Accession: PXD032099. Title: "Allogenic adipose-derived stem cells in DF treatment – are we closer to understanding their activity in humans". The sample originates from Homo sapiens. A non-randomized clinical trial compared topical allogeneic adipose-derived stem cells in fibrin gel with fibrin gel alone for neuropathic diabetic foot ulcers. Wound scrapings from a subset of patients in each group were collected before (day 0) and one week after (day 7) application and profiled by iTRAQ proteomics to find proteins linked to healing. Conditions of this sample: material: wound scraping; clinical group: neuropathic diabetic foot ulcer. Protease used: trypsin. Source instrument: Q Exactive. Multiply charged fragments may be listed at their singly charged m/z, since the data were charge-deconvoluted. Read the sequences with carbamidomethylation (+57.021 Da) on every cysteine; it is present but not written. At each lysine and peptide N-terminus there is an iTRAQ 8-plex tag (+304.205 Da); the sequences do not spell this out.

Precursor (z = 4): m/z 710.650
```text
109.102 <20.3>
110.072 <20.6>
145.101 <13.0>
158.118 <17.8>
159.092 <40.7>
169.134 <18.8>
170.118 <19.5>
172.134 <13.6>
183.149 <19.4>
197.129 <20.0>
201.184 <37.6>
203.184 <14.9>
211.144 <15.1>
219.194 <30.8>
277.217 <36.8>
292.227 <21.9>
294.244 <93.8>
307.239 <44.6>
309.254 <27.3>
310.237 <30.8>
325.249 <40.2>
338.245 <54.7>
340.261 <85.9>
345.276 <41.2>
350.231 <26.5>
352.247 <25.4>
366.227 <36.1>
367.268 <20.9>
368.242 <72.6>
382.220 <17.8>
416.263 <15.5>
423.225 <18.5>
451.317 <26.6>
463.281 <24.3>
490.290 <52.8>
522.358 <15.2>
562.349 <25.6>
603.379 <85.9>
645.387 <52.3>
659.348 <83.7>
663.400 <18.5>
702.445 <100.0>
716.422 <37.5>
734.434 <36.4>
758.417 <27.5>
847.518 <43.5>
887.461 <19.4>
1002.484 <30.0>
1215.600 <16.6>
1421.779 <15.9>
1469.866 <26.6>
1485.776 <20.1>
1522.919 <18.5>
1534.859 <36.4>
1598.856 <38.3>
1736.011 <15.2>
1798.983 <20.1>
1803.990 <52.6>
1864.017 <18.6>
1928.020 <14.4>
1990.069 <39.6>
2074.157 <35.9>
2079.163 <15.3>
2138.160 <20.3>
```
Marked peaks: 451.317 = y1 | 522.358 = y2 | 1485.776 = y10 | 1598.856 = y11 | 1798.983 = y13 | 1928.020 = y14 | 2138.160 = y16 | 490.290 = b2 | 603.379 = b3 | 702.445 = b4 | 1469.866 = b11 | 1421.779 = y10-CH4SO | 1534.859 = y11-CH4SO | 1864.017 = y14-CH4SO | 2074.157 = y16-CH4SO
Possible sequences:
1) GQLVPLETVLDM[+15.9949]LRDAM[+15.9949]VAK, very high, 98%
Modified residues: oxidation on M12 and oxidation on M17 | Molecular formula: C110[13C]14H215N31[15N]2O37S2 | Calculated mass: 2838.5808 Da | Explained intensity: 25% | Bonds covered: 10 of 19 | Protein match: Adenylate kinase isoenzyme 1 (AK1, P00568) | Protein positions: 64-83 | Species: Homo sapiens | Residues whose order the peaks leave open: G1-Q2, P5-L6, T8-V9, M12-V18